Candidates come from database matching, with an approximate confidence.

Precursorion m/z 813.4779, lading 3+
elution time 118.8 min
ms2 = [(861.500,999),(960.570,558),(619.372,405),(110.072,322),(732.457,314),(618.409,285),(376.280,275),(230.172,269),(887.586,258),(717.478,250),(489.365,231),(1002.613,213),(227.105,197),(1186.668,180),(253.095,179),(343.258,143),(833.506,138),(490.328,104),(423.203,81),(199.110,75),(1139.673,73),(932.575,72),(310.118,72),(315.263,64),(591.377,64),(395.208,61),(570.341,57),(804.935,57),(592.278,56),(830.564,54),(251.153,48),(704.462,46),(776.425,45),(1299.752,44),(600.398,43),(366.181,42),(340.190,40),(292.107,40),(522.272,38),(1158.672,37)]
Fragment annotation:
376.28  y(1)
489.37  y(2)
618.41  y(3)
717.48  y(4)
830.56  y(5)
887.59  y(6)
1002.61  y(7)
1139.67  y(8)
570.34  y(8)^2
343.26  b(1)
490.33  b(2)
619.37  b(3)
732.46  b(4)
861.50  b(5)
960.57  b(6)
1186.67  b(8)
1299.75  b(9)
776.43  b(11)^2
804.94  b(12)^2
600.40  y(3)-H2O
315.26  a(1)
591.38  a(3)
704.46  a(4)
833.51  a(5)
932.58  a(6)
1158.67  a(8)
199.11  int PE-CO
227.11  int PE
251.15  int IH
253.10  int HD
310.12  int HDG
340.19  int PEI
366.18  int IHD
423.20  int IHDG
592.28  int PEIHD
110.07  Imm-H
230.17  tag ion
Candidates:
1. (+229.16)-LFELEVPEIHDGLVEIK(+229.16) [0.99]
Modified residues: a TMT 6/10/11-plex tag on the N-terminus and a TMT 6/10/11-plex tag on K17
Precursor mass error: +10.0 ppm
Cleavages seen: 15 of 16
Precursor neutral mass: 2437.412 Da
Order not fixed by the main ion series: P7-E8

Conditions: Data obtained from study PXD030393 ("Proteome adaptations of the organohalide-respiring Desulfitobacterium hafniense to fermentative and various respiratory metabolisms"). Species of origin: Desulfitobacterium hafniense DCB-2. Proteolysis was carried out with trypsin. Fragmentation by HCD; spectra measured on Orbitrap Fusion Lumos.